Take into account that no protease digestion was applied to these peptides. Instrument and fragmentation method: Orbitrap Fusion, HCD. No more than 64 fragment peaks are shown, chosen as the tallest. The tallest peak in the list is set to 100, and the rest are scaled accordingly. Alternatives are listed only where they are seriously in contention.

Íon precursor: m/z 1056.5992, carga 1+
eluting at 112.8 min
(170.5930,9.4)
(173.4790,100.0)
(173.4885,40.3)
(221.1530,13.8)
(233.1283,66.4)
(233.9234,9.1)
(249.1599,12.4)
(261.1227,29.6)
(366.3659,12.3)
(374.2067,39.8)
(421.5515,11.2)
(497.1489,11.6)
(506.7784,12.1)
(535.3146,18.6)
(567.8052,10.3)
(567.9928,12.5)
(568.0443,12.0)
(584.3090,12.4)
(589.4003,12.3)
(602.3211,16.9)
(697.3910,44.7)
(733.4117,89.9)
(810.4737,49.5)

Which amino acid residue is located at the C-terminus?
Leucine or isoleucine, symbol L/I.

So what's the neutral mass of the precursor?
1055.592 Da. Working: subtract the proton mass 1.00728 from the m/z, then multiply by 1.

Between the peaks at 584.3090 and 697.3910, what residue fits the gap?
gap=113.0820; residue=leucine or isoleucine (L/I); residue mass=113.0841

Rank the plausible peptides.
(pyro)-QLVPYIIDL
Est. probability: 98%

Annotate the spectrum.
733.4117 -> y6, 584.3090 -> b5, 697.3910 -> b6 +I, 810.4737 -> b7 +I, 374.2067 -> int PYI, 602.3211 -> int PYIID

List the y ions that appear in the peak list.
y6.